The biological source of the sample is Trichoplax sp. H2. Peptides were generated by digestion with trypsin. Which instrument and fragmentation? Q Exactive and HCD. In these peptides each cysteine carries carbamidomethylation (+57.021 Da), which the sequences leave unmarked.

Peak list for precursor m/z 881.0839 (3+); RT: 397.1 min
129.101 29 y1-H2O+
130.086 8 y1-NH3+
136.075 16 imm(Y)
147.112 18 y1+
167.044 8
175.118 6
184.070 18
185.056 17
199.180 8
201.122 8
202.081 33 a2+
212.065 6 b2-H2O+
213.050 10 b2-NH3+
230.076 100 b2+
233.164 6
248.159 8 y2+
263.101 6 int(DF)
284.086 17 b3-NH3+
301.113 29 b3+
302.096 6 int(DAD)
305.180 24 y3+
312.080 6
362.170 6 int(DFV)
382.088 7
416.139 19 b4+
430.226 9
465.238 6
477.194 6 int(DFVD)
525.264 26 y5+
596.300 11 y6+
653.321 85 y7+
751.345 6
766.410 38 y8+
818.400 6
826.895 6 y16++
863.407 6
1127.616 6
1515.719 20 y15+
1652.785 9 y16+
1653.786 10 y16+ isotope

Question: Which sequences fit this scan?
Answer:
#1 NDADFVDVIHSDADTFLLGAGYGTK	near certain, 99%

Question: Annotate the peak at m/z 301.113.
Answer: m/z 301.113 is labelled b3+, which refers to the first 3 residues (NDA), charge 1+.